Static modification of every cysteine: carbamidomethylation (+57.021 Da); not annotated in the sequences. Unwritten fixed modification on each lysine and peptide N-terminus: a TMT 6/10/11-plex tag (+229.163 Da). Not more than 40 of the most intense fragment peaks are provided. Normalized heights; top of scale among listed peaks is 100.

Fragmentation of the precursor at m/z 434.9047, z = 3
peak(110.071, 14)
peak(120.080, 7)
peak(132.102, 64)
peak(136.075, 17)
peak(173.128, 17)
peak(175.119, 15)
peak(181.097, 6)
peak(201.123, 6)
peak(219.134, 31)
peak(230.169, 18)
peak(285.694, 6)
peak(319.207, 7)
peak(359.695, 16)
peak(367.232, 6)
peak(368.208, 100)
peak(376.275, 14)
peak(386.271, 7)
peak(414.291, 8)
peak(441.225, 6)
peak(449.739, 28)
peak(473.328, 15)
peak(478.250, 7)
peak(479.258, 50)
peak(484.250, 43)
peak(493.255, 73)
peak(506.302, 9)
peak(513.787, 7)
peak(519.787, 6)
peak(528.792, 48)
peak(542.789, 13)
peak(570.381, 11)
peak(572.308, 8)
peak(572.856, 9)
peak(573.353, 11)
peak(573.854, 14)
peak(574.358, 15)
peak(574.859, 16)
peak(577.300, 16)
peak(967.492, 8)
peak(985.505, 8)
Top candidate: RHPDYSVSL (confidence 99%)
Mods: only the fixed ones
Elemental formula: C55[13C]4H92N15[15N]O17
Monoisotopic mass: 1301.6931 Da
Bond coverage: 6 of 8
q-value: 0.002
From protein: Albumin (Alb, P07724)
Organism: Mus musculus
Peptide ends: one end was not made by the enzyme
Order not fixed by the main ion series: H2-D4
Fragment matches: 110.07 [imm(H)]; 132.10 [y1]; 136.08 [imm(Y)]; 201.12 [y2-H2O]; 219.13 [y2]; 230.17 [intact tag]; 359.70 [b4-NH3^2+]; 368.21 [b4^2+]; 386.27 [b1]; 441.23 [b5-NH3^2+]; 449.74 [b5^2+]; 484.25 [b6-H2O^2+]; 493.26 [b6^2+]; 506.30 [b2-NH3]; 542.79 [b7^2+]; 577.30 [b8-H2O^2+]; 967.49 [b6-H2O]; 985.51 [b6]

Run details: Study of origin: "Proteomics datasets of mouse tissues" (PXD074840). Sample organism: Mus musculus. Sample details: strain: C57BL/6N; sex: male and female mixed in TMT set. Protein digestion was performed with trypsin. Recorded with HCD fragmentation (instrument: Orbitrap Exploris 240).